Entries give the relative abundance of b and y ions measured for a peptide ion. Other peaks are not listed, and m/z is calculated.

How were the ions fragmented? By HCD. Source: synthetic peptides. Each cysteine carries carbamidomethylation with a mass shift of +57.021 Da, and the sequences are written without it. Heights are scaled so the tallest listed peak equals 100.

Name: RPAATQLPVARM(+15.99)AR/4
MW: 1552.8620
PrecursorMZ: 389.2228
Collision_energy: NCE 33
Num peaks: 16
175.119 15 y1
246.156 3 y2
254.161 10 b2
272.822 5 y7 3+
310.668 3 y5 2+
313.174 3 b6 2+
325.198 25 b3
360.203 8 y6 2+
396.235 37 b4
408.729 100 y7 2+
465.271 20 y8 2+
497.283 31 b5
529.300 8 y9 2+
579.824 2 y10 2+
625.342 51 b6
738.426 2 b7

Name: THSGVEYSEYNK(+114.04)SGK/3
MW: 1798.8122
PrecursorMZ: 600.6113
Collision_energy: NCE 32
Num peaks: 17
147.113 36 y1
204.134 31 y2
239.114 49 b2
291.166 41 y3
326.146 11 b3
383.167 11 b4
482.236 45 b5
533.304 46 y4
595.278 15 y9 2+
611.278 100 b6
647.347 73 y5
774.342 36 b7
810.410 84 y6
861.374 15 b8
939.453 42 y7
990.416 24 b9
1026.485 48 y8

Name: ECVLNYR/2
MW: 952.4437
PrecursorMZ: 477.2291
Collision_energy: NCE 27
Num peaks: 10
175.119 6 y1
290.081 17 b2
332.692 3 y5 2+
338.182 20 y2
389.149 4 b3
412.708 6 y6 2+
452.225 63 y3
565.309 100 y4
664.378 80 y5
824.408 5 y6

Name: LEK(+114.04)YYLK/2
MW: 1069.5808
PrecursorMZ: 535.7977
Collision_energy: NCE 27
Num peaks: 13
147.113 35 y1
243.134 37 b2
260.197 18 y2
406.203 4 b5 2+
414.734 8 y5 2+
423.260 15 y3
485.272 18 b3
586.324 34 y4
648.335 5 b4
811.398 15 b5
828.461 100 y5
924.483 19 b6
957.504 59 y6

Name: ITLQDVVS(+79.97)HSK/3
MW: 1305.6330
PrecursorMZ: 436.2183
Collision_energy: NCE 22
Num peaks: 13
147.113 12 y1
215.139 47 b2
426.187 3 y7 2+
490.216 11 y8 2+
538.202 20 y4
546.758 70 y9 2+
571.309 17 b5
597.282 100 y10 2+
637.271 16 y5
670.377 9 b6
736.339 4 y6
851.366 14 y7
979.424 3 y8

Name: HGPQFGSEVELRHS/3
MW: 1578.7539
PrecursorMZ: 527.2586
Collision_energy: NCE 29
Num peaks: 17
106.050 4 y1
243.109 9 y2
256.651 6 y4 2+
321.172 9 y5 2+
356.164 15 b7 2+
370.706 29 y6 2+
399.210 11 y3
435.227 9 y7 2+
512.294 53 y4
641.337 100 y5
669.333 31 b12 2+
711.321 26 b7
721.855 11 y13 2+
740.405 61 y6
840.363 72 b8
869.448 25 y7
1068.474 10 b10

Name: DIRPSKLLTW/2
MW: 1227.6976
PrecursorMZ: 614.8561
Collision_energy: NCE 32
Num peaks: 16
205.097 57 y1
229.118 5 b2
306.145 100 y2
349.203 3 b6 2+
385.219 25 b3
405.745 14 b7 2+
419.229 4 y3
462.287 14 b8 2+
512.811 24 b9 2+
557.343 77 y9 2+
569.304 7 b5
697.399 34 b6
810.483 44 b7
844.493 7 y7
923.567 79 b8
1024.615 9 b9

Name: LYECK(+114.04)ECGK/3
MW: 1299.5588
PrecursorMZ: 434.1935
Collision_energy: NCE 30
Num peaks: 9
147.113 65 y1
204.134 84 y2
277.155 47 b2
364.165 100 y3
448.192 53 y6 2+
493.208 93 y4
594.245 68 y8 2+
895.376 69 y6
1024.419 41 y7

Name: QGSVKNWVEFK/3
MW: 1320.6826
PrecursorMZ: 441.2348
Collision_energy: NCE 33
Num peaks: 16
147.113 60 y1
186.087 4 b2
261.650 1 y4 2+
294.181 100 y2
354.689 2 y5 2+
372.188 2 b4
423.224 43 y3
475.758 10 y7 2+
500.283 4 b5
522.292 41 y4
525.293 2 y8 2+
568.809 2 y9 2+
614.326 1 b6
708.372 21 y5
822.414 13 y6
950.509 4 y7

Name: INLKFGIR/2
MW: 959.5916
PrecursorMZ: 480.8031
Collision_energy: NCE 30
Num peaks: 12
175.119 22 y1
228.134 26 b2
288.203 3 y2
310.698 2 y5 2+
345.224 53 y3
367.240 13 y6 2+
424.261 100 y7 2+
492.293 89 y4
616.382 9 b5
620.388 23 y5
733.472 17 y6
847.515 80 y7

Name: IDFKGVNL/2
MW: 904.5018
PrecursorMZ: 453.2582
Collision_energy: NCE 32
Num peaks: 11
132.102 36 y1
229.118 76 b2
246.145 26 y2
376.187 7 b3
504.282 11 b4
530.330 50 y5
561.303 20 b5
660.372 34 b6
677.398 89 y6
774.414 23 b7
792.425 100 y7

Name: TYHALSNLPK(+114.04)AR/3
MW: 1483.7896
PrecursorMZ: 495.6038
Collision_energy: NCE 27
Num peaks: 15
175.119 2 y1
246.156 3 y2
293.177 36 y4 2+
349.719 3 y5 2+
394.190 3 b7 2+
402.177 4 b3
450.732 2 b8 2+
473.214 5 b4
488.294 8 y3
585.347 100 y4
610.847 3 y10 2+
673.330 4 b6
698.431 2 y5
787.373 26 b7
900.457 5 b8